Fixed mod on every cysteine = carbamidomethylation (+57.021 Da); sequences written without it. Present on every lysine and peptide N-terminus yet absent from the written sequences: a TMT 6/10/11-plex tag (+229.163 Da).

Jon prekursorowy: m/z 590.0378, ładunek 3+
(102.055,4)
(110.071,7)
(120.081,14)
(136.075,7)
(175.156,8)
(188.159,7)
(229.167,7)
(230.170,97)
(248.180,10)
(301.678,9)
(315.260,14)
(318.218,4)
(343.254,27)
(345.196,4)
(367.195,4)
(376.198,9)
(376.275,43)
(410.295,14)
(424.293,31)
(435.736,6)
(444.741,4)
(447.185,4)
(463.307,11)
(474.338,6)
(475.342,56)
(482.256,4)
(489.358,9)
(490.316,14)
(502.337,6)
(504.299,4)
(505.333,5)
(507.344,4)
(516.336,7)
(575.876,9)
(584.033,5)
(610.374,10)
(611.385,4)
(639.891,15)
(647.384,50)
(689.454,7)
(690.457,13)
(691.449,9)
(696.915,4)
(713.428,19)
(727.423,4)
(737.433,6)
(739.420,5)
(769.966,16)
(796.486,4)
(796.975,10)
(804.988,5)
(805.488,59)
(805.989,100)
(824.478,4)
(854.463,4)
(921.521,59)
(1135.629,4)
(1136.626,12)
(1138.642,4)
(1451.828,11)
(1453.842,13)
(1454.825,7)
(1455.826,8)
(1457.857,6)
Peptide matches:
1) LFKPSFDVK | 99%
Elemental formula: C77[13C]12H141N14[15N]3O19 | Theoretical neutral mass: 1767.0903 Da | Share of listed intensity explained: 50% | From protein: DNA topoisomerase II binding protein 1 (TOPBP1, A0A1D5P3M9) | Stretches of unproven order: F6-D7
Explained peaks: 120.081 immonium F | 230.170 whole tag | 315.260 a_1 | 343.254 b_1 | 376.275 y_1 | 424.293 b_3++ | 447.185 internal-PSFD | 475.342 y_2 | 490.316 b_2 | 516.336 b_5++ | 584.033 p-H2O+++ | 639.891 y_7++ | 647.384 b_7++ | 696.915 b_8++ | 713.428 y_8++ | 737.433 y_4 | 824.478 y_5 | 921.521 y_6

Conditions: The sample was obtained from Gallus gallus. Recorded for this sample: strain: specific-pathogen-free chicken; material: bursa of Fabricius; fraction: 5. The protease used was trypsin. MS2 spectra: HCD, acquired on Q Exactive Plus.